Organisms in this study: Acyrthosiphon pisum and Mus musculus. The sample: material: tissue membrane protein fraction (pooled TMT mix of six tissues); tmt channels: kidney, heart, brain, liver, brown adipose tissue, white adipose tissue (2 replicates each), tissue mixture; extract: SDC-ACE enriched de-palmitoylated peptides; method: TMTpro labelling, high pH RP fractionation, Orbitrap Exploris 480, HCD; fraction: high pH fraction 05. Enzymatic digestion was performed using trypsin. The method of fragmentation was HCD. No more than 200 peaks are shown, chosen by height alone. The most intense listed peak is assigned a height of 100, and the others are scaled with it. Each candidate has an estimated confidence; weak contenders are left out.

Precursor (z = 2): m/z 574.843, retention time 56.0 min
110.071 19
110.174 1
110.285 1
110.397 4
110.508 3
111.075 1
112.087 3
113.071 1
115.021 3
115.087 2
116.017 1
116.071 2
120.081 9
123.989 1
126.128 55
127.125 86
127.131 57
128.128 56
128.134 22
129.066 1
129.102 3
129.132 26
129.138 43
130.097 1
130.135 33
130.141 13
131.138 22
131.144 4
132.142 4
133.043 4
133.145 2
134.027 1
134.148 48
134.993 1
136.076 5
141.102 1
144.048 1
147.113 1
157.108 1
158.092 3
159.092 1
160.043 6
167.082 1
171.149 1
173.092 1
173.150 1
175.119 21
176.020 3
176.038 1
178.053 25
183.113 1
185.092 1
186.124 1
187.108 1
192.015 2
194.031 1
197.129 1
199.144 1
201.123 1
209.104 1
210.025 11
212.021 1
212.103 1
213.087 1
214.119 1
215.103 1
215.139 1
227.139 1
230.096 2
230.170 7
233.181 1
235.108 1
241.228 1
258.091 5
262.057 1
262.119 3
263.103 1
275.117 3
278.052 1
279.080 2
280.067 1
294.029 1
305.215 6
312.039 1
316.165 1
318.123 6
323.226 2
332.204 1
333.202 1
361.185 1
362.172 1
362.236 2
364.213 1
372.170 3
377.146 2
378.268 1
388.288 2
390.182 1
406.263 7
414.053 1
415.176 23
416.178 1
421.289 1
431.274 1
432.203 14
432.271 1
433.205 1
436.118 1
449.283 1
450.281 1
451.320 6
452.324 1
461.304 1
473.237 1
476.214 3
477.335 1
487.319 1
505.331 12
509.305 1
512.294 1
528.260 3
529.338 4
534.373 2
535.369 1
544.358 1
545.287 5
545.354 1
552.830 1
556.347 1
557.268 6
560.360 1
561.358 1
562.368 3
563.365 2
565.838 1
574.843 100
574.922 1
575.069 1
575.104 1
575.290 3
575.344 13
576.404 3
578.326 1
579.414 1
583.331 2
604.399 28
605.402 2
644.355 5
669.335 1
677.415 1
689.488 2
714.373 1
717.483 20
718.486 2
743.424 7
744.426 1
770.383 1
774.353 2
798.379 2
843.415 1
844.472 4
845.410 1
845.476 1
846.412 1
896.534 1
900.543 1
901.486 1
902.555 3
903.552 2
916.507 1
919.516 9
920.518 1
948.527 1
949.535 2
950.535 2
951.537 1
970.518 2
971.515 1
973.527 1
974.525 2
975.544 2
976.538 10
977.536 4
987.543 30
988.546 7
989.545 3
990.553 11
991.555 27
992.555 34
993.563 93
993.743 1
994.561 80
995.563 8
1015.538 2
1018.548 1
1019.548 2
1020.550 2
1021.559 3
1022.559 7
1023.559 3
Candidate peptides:
1) [TMTpro]-TVVIPC[Carbamidomethyl]R | fairly confident, 95%
Bond coverage: 5 of 6
Source protein: Vascular endothelial growth factor receptor 2 (Kdr, P35918)
Order not shown by the fragments: P5-C6
Ion assignments: y1+ +R at 175.12; y3+ +PC[Carbamidomethyl] at 432.20; y4+ +I at 545.29; y5+ +V at 644.36; y6+ +V at 743.42; b1+ +[TMTpro]-T at 406.26; b2+ +V at 505.33; b3+ +V at 604.40; b4+ +I at 717.48; y1-H2O+ at 157.11; y1-NH3+ at 158.09; y2-NH3+ at 318.12; y3-NH3+ at 415.18; y4-NH3+ at 528.26; b2-H2O+ at 487.32; a1+ at 378.27; a2+ at 477.34; a4+ at 689.49; p-H2O++ at 565.84; p++ at 574.84; immonium R-NH3 at 112.09; immonium C(cam) at 133.04; tag ion at 305.22; tag reporter at 126.13; tag reporter at 127.13; tag reporter at 127.13; tag reporter at 128.13; tag reporter at 128.13; tag reporter at 129.13; tag reporter at 129.14; tag reporter at 130.14; tag reporter at 130.14; tag reporter at 131.14; tag reporter at 131.14; tag reporter at 132.14; tag reporter at 133.15; tag reporter at 134.15; y3-NH3+ M+1 at 416.18; y3+ M+1 at 433.21; b3+ M+1 at 605.40; b4+ M+1 at 718.49; y6+ M+1 at 744.43